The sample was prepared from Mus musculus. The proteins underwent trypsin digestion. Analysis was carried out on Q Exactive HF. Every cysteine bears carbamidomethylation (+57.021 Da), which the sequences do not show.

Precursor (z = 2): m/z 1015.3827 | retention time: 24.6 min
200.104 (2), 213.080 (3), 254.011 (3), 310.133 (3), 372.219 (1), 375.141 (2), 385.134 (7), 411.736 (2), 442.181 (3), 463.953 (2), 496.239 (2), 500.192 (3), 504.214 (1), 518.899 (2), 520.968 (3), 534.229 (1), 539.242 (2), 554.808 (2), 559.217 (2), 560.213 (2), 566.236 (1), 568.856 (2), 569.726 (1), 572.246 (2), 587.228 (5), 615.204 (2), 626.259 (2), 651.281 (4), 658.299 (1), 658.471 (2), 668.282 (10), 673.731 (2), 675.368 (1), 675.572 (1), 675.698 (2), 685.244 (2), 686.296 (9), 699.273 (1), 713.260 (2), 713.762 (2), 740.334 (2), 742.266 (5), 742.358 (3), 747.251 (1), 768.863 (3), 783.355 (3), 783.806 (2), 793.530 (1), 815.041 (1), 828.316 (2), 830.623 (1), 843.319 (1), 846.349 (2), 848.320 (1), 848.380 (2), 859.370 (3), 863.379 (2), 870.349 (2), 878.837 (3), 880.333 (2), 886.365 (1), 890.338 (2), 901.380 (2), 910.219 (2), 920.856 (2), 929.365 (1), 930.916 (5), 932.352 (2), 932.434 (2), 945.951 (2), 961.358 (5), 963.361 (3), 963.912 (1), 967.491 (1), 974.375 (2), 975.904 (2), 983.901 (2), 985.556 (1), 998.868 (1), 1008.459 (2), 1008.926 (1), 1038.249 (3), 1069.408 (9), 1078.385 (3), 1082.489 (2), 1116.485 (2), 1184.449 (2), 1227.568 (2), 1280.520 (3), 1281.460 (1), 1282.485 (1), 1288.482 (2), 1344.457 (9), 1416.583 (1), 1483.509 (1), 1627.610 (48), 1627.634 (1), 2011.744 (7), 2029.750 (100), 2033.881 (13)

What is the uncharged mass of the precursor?
Taking the proton mass 1.00728 off the m/z and then multiplying by 2 gives 2028.751 Da.

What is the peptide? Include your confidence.
DGTEPSVCDPETGACM[Oxidation]CK (confidence 0.99)

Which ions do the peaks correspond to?
| m/z | ion |
|---|---|
| 385.134 | b4-H2O |
| 500.192 | b5 |
| 559.217 | internal PSVCD |
| 587.228 | b6 |
| 658.299 | a7 |
| 668.282 | b7-H2O |
| 685.244 | y5 |
| 686.296 | b7 |
| 713.260 | y12-H2O 2+ |
| 713.762 | y12-NH3 2+ |
| 742.266 | y6 |
| 828.316 | b8-H2O |
| 843.319 | y7 |
| 878.837 | y15 2+ |
| 920.856 | y16-NH3 2+ |
| 929.365 | y16 2+ |
| 961.358 | b9 |
| 1069.408 | y9 |
| 1184.449 | y10 |
| 1288.482 | b12 |
| 1344.457 | y11 |
| 1416.583 | b14 |
| 1627.634 | y14 |
| 2029.750 | parent |

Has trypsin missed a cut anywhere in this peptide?
It has none.

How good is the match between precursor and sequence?
Theory gives m/z 1015.3839; the error is then -1.2 ppm.

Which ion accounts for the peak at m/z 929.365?
At m/z 929.365: y16 2+, corresponding to the last 16 residues (TEPSVCDPETGACMCK), charge 2+.